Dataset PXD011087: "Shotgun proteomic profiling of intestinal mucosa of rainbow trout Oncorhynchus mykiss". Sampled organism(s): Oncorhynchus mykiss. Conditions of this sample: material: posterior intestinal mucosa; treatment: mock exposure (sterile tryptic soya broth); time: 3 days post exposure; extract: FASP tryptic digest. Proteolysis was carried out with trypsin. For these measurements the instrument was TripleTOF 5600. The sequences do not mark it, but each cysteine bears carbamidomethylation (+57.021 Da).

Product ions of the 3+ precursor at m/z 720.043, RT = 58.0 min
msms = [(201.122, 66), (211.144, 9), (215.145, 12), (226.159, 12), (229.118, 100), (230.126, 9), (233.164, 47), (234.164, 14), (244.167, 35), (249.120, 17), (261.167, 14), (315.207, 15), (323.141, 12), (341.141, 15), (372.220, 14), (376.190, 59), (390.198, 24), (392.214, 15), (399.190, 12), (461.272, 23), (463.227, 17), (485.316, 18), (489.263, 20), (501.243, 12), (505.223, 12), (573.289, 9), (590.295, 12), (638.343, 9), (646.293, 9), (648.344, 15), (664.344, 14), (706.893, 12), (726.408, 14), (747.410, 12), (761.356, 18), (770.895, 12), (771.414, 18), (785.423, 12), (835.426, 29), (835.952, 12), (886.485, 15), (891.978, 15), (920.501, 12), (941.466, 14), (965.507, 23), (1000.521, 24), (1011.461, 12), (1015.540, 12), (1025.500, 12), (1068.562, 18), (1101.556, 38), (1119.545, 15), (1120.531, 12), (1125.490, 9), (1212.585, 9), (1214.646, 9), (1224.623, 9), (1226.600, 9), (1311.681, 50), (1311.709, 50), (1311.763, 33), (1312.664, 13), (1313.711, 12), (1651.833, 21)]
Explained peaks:
201.122	a_2
211.144	PI internal
229.118	b_2
244.167	y_2
315.207	y_3
372.220	y_4
376.190	b_3
461.272	a_4
485.316	y_5
489.263	b_4
664.344	PITNTH internal
706.893	y_13 2+
770.895	y_15 2+
785.423	y_7
835.426	y_16 2+
886.485	y_8
891.978	y_17 2+
965.507	y_18 2+
1000.521	y_9
1101.556	y_10
1214.646	y_11
1311.709	y_12
1651.833	y_16-H2O
What it could be:
1) VEFIEAGTPITNTHYIGAPK: 99%
Mods: none
Theoretical neutral mass: 2157.1106 Da
Explained intensity: 51%
Bond coverage: 15 of 19
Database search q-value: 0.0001
Observed mass: 2157.107 Da
Order taken from the database: V1-E2, A6-G7, H14-Y15, P19-K20